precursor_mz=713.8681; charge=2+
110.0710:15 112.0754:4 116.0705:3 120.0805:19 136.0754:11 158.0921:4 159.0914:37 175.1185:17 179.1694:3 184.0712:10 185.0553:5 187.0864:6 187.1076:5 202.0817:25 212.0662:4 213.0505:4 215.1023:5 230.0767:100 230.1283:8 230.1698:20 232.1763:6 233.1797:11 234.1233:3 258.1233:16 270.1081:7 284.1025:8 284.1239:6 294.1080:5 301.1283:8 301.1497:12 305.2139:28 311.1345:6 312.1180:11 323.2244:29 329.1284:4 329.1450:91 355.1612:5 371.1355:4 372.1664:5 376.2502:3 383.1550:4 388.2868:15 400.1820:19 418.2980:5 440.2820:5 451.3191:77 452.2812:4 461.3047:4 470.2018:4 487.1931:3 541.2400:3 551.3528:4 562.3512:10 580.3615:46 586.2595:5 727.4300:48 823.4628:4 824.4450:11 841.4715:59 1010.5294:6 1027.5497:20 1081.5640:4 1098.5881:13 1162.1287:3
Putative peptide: NDVAWNFEK(tmtpro)
P(correct): 0.99
Mods: a TMTpro tag on K9 | Elemental formula: C59[13C]7H96N14[15N]2O19 | Monoisotopic mass: 1425.7213 Da | Precursor error: +0.2 ppm | Intensity explained: 75% | Bond coverage: 7 of 8 | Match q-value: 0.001 | Source protein: Glutathione peroxidase 1 (GPX1, P07203) | Position in protein: 158-166
Fragment annotation: 451.3191 y1 +K(tmtpro), 580.3615 y2 +E, 727.4300 y3 +F, 841.4715 y4 +N, 1027.5497 y5 +W, 1098.5881 y6 +A, 230.0767 b2 +ND, 329.1450 b3 +V, 400.1820 b4 +A, 586.2595 b5 +W, 562.3512 y2-H2O, 823.4628 y4-H2O, 824.4450 y4-NH3, 1010.5294 y5-NH3, 1081.5640 y6-NH3, 212.0662 b2-H2O, 213.0505 b2-NH3, 311.1345 b3-H2O, 312.1180 b3-NH3, 383.1550 b4-NH3, 202.0817 a2, 301.1497 a3, 187.1076 DV-CO internal, 215.1023 DV internal, 230.1283 AW-CO internal, 258.1233 AW internal, 301.1283 WN internal, 372.1664 AWN internal, 120.0805 F immonium, 159.0914 W immonium, 305.2139 intact tag

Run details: Derived from Homo sapiens. Protease: trypsin. Run on Orbitrap Exploris 480, fragmented with HCD.